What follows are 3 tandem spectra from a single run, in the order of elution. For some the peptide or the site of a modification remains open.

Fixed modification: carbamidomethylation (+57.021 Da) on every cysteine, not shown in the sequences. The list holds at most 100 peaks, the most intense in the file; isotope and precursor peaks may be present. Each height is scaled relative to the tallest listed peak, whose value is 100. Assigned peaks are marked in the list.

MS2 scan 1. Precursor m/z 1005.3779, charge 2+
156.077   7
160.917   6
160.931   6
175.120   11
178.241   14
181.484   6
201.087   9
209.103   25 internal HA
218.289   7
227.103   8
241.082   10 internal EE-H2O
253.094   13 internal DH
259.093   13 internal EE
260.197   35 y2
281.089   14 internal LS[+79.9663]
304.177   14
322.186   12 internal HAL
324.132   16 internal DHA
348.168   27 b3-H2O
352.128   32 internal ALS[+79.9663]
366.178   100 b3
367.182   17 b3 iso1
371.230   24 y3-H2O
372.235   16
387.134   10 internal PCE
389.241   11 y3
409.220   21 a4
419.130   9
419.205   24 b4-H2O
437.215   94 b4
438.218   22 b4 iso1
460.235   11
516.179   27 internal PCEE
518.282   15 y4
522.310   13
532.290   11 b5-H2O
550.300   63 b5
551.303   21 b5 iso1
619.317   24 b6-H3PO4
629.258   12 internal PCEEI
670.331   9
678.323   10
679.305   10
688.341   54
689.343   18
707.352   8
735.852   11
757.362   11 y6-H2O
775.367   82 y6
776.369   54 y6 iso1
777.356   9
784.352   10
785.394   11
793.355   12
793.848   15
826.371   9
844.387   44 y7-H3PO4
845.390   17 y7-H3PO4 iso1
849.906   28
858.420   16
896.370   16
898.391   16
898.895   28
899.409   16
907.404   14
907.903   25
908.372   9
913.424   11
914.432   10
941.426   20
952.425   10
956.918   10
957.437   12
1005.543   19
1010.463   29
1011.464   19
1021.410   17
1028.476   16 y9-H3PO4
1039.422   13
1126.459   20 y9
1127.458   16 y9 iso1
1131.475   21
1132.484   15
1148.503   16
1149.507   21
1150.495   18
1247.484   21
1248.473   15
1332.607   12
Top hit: LDHALS[+79.9663]S[+79.9663]PSS[+79.9663]PCEEIK
How sure: probable
Alternative assignments: LDHALS[+79.9663]S[+79.9663]PS[+79.9663]SPCEEIK [unlikely]
Localization is not certain.
Cleavages seen: 8 of 15
Species: Mus musculus

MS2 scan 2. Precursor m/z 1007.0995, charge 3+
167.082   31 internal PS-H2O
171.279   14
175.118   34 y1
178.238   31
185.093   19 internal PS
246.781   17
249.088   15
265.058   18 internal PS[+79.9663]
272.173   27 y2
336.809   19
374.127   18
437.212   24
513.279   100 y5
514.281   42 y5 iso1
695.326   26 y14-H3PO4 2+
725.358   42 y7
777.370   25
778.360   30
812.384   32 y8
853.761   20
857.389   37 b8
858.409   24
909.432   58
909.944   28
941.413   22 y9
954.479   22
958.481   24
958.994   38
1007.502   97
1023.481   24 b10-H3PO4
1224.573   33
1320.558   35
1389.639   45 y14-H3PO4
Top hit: TPSKDQEAPS[+79.9663]PEALPS[+79.9663]PGQESPDGPSPR via the M+1 peak
How sure: likely
Alternative assignments: TPSKDQEAPS[+79.9663]PEALPSPGQES[+79.9663]PDGPSPR via the M+1 peak [unlikely]
Localization is not certain.
Species: Mus musculus

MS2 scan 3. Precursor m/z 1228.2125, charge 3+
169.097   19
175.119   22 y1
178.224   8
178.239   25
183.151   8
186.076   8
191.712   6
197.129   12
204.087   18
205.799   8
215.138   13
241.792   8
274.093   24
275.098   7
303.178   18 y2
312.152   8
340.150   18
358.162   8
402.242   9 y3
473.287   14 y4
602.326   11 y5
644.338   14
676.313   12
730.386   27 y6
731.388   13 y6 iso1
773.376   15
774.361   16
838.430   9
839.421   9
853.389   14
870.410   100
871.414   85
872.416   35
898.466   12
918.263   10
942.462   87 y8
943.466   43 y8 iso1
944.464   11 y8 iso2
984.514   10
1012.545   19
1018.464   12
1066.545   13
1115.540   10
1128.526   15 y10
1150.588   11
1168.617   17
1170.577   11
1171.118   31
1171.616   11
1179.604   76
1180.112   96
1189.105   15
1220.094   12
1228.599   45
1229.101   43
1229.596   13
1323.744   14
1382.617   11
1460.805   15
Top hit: GPS[+79.9663]PLVTM[+15.9949]TPAVPAVTPVDEESS[+79.9663]DGEPDQEAVQR via the M+1 peak
How sure: unlikely
Alternative assignments: GPS[+79.9663]PLVTM[+15.9949]TPAVPAVT[+79.9663]PVDEESSDGEPDQEAVQR via the M+1 peak [unlikely]; GPS[+79.9663]PLVTM[+15.9949]T[+79.9663]PAVPAVTPVDEESSDGEPDQEAVQR via the M+1 peak [unlikely]; GPS[+79.9663]PLVTM[+15.9949]TPAVPAVTPVDEES[+79.9663]SDGEPDQEAVQR via the M+1 peak [unlikely]
Localization is not certain.

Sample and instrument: The sample was prepared from Mus musculus. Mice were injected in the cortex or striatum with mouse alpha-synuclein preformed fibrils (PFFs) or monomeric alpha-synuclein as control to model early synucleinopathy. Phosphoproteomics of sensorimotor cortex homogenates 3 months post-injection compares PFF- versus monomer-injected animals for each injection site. Digestion was done with trypsin. The mass spectrometer used was Orbitrap Fusion Lumos, with HCD as the fragmentation method.